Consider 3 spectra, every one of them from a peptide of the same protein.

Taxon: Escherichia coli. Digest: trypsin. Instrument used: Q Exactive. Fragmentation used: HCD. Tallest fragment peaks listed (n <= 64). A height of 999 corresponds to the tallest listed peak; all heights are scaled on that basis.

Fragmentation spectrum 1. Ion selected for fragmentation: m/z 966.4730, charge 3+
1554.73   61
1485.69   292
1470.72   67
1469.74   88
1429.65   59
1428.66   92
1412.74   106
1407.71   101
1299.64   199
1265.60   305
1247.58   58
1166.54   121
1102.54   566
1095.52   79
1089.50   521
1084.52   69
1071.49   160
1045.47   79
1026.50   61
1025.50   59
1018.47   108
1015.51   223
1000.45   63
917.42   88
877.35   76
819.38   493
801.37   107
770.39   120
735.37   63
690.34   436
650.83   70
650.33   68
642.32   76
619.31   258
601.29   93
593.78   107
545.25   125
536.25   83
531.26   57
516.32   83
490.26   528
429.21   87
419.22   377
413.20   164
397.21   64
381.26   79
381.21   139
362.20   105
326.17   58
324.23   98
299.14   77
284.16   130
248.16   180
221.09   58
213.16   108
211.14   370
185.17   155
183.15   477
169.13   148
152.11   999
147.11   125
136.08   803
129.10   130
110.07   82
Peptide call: LVEYHQM[Oxidation]TAPLIGYYSK[Crotonyl]EAEAGNTK
Confidence: almost certain
Peak annotations: immonium H 110.07, y1-18 129.10, immonium Y 136.08, y1 147.11, PL-28 internal 183.15, a2 185.17, PL internal 211.14, b2 213.16, GY internal 221.09, y2 248.16, SK[Crotonyl] internal 284.16, PLI internal 324.23, K[Crotonyl]E internal 326.17, y3 362.20, K[Crotonyl]EA internal 397.21, SK[Crotonyl]E internal 413.20, y4 419.22, y5 490.26, b9-18^2 536.25, b9^2 545.25, b10^2 593.78, y6-18 601.29, y6 619.31, b5 642.32, b11^2 650.33, b11^2+i 650.83, y7 690.34, b13^2 735.37, b6 770.39, y8-18 801.37, y8 819.38, b7 917.42, b8-18 1000.45, y9 1015.51, b8 1018.47, b9-64 1025.50, b9-64+i 1026.50, b9-18 1071.49, y10-18 1084.52, b9 1089.50, y10 1102.54, y11 1265.60, b11 1299.64, y12 1428.66, b13 1469.74, y13 1485.69

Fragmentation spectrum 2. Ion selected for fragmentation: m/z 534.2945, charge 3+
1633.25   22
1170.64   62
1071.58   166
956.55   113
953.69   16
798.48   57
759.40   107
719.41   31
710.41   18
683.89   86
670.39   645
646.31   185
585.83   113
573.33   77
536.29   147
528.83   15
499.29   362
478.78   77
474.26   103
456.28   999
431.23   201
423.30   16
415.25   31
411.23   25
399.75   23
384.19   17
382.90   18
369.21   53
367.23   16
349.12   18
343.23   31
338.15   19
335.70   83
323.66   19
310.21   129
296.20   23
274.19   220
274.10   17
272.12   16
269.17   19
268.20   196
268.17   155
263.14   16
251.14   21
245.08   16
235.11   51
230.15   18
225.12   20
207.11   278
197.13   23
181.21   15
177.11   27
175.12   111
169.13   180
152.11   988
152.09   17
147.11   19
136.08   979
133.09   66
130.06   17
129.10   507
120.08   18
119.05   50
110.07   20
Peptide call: YAK[Crotonyl]VDGTKPVAEVR
Confidence: almost certain
Peak annotations: immonium Y 136.08, PV-28 internal 169.13, y1 175.12, PV internal 197.13, a2 207.11, TK internal 230.15, b2 235.11, K[Crotonyl]V-28 internal 268.20, DGT internal 274.10, y2 274.19, K[Crotonyl]V internal 296.20, y6^2 335.70, AK[Crotonyl]V internal 367.23, y7^2 399.75, K[Crotonyl]VD internal 411.23, b3 431.23, y4 474.26, y9^2 478.78, y10^2 536.29, y5 573.33, y11^2 585.83, y6 670.39, y12^2 683.89, y13-18^2 710.41, y13^2 719.41, y7 798.48, y9 956.55, y10 1071.58, y11 1170.64

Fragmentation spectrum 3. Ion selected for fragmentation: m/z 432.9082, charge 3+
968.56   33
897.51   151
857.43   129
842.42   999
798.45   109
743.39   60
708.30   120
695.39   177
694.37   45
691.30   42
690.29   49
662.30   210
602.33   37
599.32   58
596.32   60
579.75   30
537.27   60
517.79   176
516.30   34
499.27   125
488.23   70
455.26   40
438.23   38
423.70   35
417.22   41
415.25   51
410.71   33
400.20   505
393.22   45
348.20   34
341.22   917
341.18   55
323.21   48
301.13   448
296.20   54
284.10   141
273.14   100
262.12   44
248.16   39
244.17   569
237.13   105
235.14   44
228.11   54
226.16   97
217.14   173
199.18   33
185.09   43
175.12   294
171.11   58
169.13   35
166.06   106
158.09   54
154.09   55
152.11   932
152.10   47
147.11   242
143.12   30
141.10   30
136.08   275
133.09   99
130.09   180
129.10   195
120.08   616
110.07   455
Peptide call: VYHVK[Crotonyl]FNPPK
Confidence: almost certain
Peak annotations: immonium H 110.07, immonium F 120.08, y1-18 129.10, y1-17 130.09, immonium Y 136.08, y1 147.11, y3^2 171.11, y2-18 226.16, a2 235.14, HV internal 237.13, y2 244.17, FN internal 262.12, YH-28 internal 273.14, VK[Crotonyl] internal 296.20, YH internal 301.13, y3-18 323.21, y3 341.22, b5^2 348.20, b3 400.20, y4-17 438.23, y4 455.26, b4 499.27, y8^2 517.79, YHVK[Crotonyl] internal 596.32, y9^2 599.32, y5 602.33, b5 695.39, y6 798.45, y7 897.51

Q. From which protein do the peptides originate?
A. Adenylate kinase (adk, P69442).

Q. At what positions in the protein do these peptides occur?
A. VYHVKFNPPK (132-141), LVEYHQMTAPLIGYYSKEAEAGNTK (168-192), YAKVDGTKPVAEVR (193-206).

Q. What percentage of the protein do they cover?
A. The protein has 214 residues and they cover 49 of them (23%).